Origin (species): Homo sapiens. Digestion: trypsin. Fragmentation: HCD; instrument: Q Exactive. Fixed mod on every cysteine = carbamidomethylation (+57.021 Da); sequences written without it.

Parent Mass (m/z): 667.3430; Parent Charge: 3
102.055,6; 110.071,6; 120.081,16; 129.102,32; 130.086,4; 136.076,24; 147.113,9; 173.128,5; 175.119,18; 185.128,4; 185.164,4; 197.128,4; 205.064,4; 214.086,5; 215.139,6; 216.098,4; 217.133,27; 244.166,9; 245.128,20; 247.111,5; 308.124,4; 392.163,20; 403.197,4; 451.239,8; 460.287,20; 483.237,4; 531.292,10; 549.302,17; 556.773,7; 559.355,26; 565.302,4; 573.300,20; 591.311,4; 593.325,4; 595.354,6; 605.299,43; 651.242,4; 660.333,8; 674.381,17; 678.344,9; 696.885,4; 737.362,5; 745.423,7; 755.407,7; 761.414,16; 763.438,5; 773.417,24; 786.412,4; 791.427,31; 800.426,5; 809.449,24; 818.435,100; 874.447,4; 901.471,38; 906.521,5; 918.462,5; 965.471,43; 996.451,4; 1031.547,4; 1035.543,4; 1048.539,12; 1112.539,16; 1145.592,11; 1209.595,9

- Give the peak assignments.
  - 175.119: y1 +R
- 460.287: y4 +SVV
- 559.355: y5 +V
- 674.381: y6 +D
- 761.414: y7 +S
- 818.435: y8 +G
- 965.471: y9 +M[+15.9949]
- 483.237: y9 2+
- 1112.539: y10 +F
- 556.773: y10 2+
- 1209.595: y11 +P
- 605.299: y11 2+
- 591.311: b5
- 678.344: b6 +S
- 791.427: b7 +I
- 1035.543: b9 +PF
- 800.426: y8-H2O
- 901.471: y9-CH4SO
- 451.239: y9-CH4SO 2+
- 1048.539: y10-CH4SO
- 1145.592: y11-CH4SO
- 573.300: b5-H2O
- 660.333: b6-H2O
- 773.417: b7-H2O
- 102.055: a1
- 215.139: a2
- 763.438: a7
- 205.064: internal-M[+15.9949]G
- 217.133: internal-PF-CO
- 245.128: internal-PF
- 308.124: internal-GYS
- 392.163: internal-PFM[+15.9949]
- 651.242: internal-PFM[+15.9949]GSD
- 120.081: Imm-F
- 136.076: Imm-Y

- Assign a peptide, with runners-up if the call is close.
  - ELKGYSIPFM[+15.9949]GSDVSVVR: 0.99

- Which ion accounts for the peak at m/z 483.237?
  The identity of the m/z 483.237 peak is y9 2+: the last 9 residues (MGSDVSVVR), charge 2+.

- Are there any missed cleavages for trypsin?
  Missed cleavages: 1; C-terminal to K3.